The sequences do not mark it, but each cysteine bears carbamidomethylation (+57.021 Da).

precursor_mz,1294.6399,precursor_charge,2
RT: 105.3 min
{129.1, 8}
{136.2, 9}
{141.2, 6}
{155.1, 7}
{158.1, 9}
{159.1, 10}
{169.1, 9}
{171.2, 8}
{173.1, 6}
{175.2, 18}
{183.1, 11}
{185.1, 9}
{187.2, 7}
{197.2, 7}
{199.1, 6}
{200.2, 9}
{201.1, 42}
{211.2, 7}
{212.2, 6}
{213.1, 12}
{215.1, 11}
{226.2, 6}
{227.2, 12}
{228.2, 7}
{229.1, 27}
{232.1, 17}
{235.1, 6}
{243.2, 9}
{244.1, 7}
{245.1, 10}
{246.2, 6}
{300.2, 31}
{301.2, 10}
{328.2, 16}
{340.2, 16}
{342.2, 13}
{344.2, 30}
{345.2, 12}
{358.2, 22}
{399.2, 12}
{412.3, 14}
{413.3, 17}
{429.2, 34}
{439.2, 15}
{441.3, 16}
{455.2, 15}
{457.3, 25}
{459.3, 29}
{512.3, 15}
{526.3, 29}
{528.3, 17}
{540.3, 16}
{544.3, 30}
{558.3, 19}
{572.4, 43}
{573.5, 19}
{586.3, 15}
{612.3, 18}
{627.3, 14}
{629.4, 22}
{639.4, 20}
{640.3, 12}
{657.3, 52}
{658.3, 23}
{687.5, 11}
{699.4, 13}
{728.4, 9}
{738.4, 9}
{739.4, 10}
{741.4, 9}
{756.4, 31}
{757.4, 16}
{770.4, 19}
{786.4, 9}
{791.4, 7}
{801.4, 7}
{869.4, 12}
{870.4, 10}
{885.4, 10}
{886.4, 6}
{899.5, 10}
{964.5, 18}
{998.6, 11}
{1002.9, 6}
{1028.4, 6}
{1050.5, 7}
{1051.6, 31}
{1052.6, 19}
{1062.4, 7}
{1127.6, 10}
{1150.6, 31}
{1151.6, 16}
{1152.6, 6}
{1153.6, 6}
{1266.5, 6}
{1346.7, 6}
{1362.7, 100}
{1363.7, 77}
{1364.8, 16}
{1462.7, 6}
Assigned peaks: y1 = 175.2 | y2 = 232.1 | y5 = 459.3 | y6 = 572.4 | y7 = 687.5 | y8 = 801.4 | y9 = 964.5 | y10 = 1051.6 | y11 = 1150.6 | y13 = 1362.7 | b2 = 201.1 | b3 = 300.2 | b4 = 429.2 | b5 = 544.3 | b6 = 657.3 | b7 = 756.4 | b8 = 869.4 | b9 = 998.6 | b10 = 1127.6 | y1-NH3 = 158.1 | y2-NH3 = 215.1 | y3-NH3 = 328.2 | y5-H2O = 441.3 | b2-H2O = 183.1 | b5-H2O = 526.3 | b6-H2O = 639.4 | b7-H2O = 738.4 | a2 = 173.1 | a6 = 629.4 | a7 = 728.4 | imm Y = 136.2 | y6 M+1 = 573.5 | b6 M+1 = 658.3 | b7 M+1 = 757.4 | y10 M+1 = 1052.6 | y11 M+1 = 1151.6 | y13 M+1 = 1363.7
Best match: AEVEDLVLEEVPDVSYNDIGGLGR
Posterior probability: 0.99
Close rivals: none close
PTMs: none
Mass error: -0.0 ppm
Matched intensity: 56%
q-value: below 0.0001
Taxon: Mycolicibacterium smegmatis
Measured neutral mass: 2587.265 Da

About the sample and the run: The sample was prepared from Mycolicibacterium smegmatis. Sample details: material: whole cells; medium: Middlebrook 7H9; time: mid-exponential phase (OD600 0.8); genotype: wild type. Digestion was done with trypsin. Instrument: Orbitrap Fusion. The fragment scans are low resolution (about ±0.5 m/z).